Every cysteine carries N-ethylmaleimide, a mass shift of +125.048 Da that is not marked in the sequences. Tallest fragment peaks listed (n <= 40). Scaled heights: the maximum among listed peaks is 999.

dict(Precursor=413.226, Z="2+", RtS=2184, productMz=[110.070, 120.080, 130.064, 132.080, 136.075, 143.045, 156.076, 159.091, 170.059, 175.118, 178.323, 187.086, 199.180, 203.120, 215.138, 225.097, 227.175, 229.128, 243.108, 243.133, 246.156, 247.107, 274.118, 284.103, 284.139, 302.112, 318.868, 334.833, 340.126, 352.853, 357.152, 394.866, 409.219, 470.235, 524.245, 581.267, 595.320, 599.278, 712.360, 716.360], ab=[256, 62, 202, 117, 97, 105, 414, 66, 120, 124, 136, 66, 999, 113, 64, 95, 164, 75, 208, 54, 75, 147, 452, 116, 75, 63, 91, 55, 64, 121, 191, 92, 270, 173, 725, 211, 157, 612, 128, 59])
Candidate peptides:
#1 LIEINSH (confidence 99%)
Mods: none; Elemental formula: C36H60N10O12; Bonds covered: 6 of 6; Termini: one end was not made by the enzyme; Order taken from the database: none
Annotation:
- a2, 199.180
- y5, 599.278
- y1, 156.076
- imm. H, 110.070
- y5-H2O, 581.267
- y2, 243.108
- y3, 357.152
- y4, 470.235
- b2, 227.175
- y6, 712.360
- y2-H2O, 225.097
- internal-IE-CO, 215.138
- y3-NH3, 340.126
- internal-IE, 243.133

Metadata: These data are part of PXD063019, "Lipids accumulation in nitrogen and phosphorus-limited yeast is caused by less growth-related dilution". The study's record names Yarrowia lipolytica and Rhodotorula toruloides. Conditions of this sample: strain: IFO0880; material: cells; method: label-free data-dependent acquisition, Orbitrap Fusion Lumos. Cleavage enzyme: trypsin. The method of fragmentation was HCD.